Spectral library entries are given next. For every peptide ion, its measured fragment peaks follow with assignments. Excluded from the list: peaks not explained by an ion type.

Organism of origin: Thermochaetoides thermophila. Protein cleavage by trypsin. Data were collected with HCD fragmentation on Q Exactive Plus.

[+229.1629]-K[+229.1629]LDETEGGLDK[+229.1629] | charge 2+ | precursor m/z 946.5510
230.169	78	whole tag
376.274	100	y1
491.302	8	y2
559.431	10	a1
587.427	28	b1
644.858	6	b8^2
700.516	5	b2
718.430	26	y5
758.914	6	b10^2
815.537	71	b3
847.470	9	y6
937.543	32	p-18^2
944.581	22	b4
948.518	18	y7
1045.625	7	b5
1059.544	6	y8-18
1077.561	40	y8
1146.674	6	a6
1174.674	21	b6
1192.584	13	y9
1193.583	13	y9 13C
1231.688	7	b7
1305.670	20	y10
1498.805	6	b10-18
1516.822	58	b10
Confidence: 99%

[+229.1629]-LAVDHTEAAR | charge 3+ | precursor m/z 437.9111
110.071	77	H immonium
112.087	3	R-17 immonium
158.092	6	y1-17
175.118	19	y1
203.102	2	int(TE-28)
225.098	3	int(DH-28)
229.129	6	y2-17
230.170	17	whole tag
231.097	3	int(TE)
239.114	2	int(HT)
246.155	3	y2
253.093	4	int(DH)
300.166	5	y3-17
302.134	4	int(TEA)
315.259	4	a1
317.192	18	y3
333.668	11	y6-18^2
342.674	6	y6^2
343.253	13	b1
373.171	1	int(TEAA)
374.221	4	b5-18^2
383.225	11	b5^2
386.295	4	a2
391.181	3	y7-18^2
400.187	2	y7^2
414.290	32	b2
424.744	5	b6-18^2
428.223	5	y4-18
431.907	26	p-18^3
433.748	4	b6^2
440.716	1	y8-18^2
446.234	32	y4
476.234	1	y9-18^2
485.241	2	y9^2
485.364	3	a3
489.265	4	b7-18^2
498.271	3	b7^2
513.359	17	b3
524.785	2	b8-18^2
529.272	5	y5-18
530.253	2	y5-17
533.787	1	b8^2
547.282	63	y5
560.301	2	b9-18^2
569.302	2	b9^2
628.385	100	b4
666.329	6	y6-18
684.341	8	y6
765.443	1	b5
781.358	3	y7-18
799.367	6	y7
898.434	2	y8
951.464	2	y9-18
969.471	2	y9
Confidence: 99%

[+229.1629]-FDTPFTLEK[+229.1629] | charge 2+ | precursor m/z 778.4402
102.054	6	E immonium
120.080	30	F immonium
230.169	100	whole tag
349.242	12	a1
376.274	78	y1
377.238	21	b1
492.264	97	b2
505.316	24	y2
565.314	12	a3
593.311	44	b3
618.404	13	y3
701.438	7	y4-18
719.450	15	y4
769.435	30	p-18^2
809.435	7	a5
837.431	11	b5
866.514	11	y5
938.486	16	b6
963.569	77	y6
1051.564	12	b7
1064.617	50	y7
1179.644	18	y8
Confidence: 99%

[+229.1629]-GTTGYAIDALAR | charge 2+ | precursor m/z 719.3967
112.087	3	R-17 immonium
136.075	5	Y immonium
157.133	2	int(AI-28)
158.092	6	y1-17
175.118	41	y1
185.128	3	int(AI)
229.117	5	int(ID)
229.129	12	y2-17
230.170	34	whole tag
246.155	4	y2
259.196	3	a1
287.191	10	b1
300.154	10	int(AID)
342.213	5	y3-17
359.241	3	y3
360.243	6	a2
371.192	2	int(AIDA)
388.237	10	b2
413.249	3	y4-17
430.276	100	y4
461.292	3	a3
489.285	9	b3
528.275	3	y5-17
545.303	6	y5
546.307	13	b4
658.391	4	y6
681.376	8	a5
709.371	29	b5
710.390	21	p-18^2
729.425	7	y7
752.409	4	a6
780.408	43	b6
865.495	3	a7
892.489	4	y8
893.491	14	b7
949.510	13	y9
990.506	3	b8-18
1008.518	71	b8
1050.555	12	y10
1079.555	26	b9
1151.603	7	y11
1192.638	11	b10
1263.669	10	b11
Confidence: 99%

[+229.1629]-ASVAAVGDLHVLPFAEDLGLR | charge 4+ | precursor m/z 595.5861
102.055	9	E immonium
110.071	25	H immonium
120.081	13	F immonium
158.092	4	y1-17
173.092	6	int(AE-28)
175.119	20	y1
201.087	9	int(AE)
217.133	8	int(PF-28)
230.170	7	whole tag
237.134	4	int(HV)
245.128	6	int(PF)
251.150	4	int(LH)
288.203	5	y2
316.113	4	int(AED)
316.164	4	int(PFA)
328.197	5	y3-17
345.223	41	y3
350.218	9	int(LHV)
388.238	10	b2
423.198	10	int(GDLH)
458.308	52	y4
487.307	33	b3
558.344	47	b4
560.234	6	int(PFAED)
573.335	56	y5
575.823	95	b10^2
625.358	94	b11^2
629.381	62	b5
681.900	100	b12^2
684.368	9	y6-18
702.378	49	y6
728.452	5	b6
730.424	4	b13^2
755.406	3	y7-18
773.414	43	y7
803.961	16	b14^2
839.481	6	b15^2
900.498	23	b8
920.482	12	y8
961.513	6	b17^2
1013.582	31	b9
1017.534	34	y9
1130.618	14	y10
1229.687	8	y11
Confidence: 99%

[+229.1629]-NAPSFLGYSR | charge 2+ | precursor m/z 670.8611
112.086	4	R-17 immonium
120.080	18	F immonium
136.075	31	Y immonium
158.091	10	y1-17
175.118	31	y1
230.169	60	whole tag
245.124	22	y2-17
262.150	6	y2
314.148	4	int(PSF-18)
316.217	13	a1
332.159	4	int(PSF)
344.212	55	b1
387.255	27	a2
408.186	7	y3-17
415.248	53	b2
445.245	3	int(PSFL)
465.206	5	y4-17
482.235	7	y4
512.302	3	b3
578.290	3	y5-17
581.323	7	b4-18
595.318	3	y5
599.332	13	b4
661.854	26	p-18^2
662.351	45	p-17^2
718.409	14	a5
742.389	4	y6
746.402	47	b5
829.417	8	y7
831.485	5	a6
859.483	22	b6
908.461	4	y8-18
909.443	4	y8-17
916.507	47	b7
926.471	100	y8
997.509	47	y9
1051.575	9	a8
1079.564	15	b8
1148.588	4	b9-18
Confidence: 99%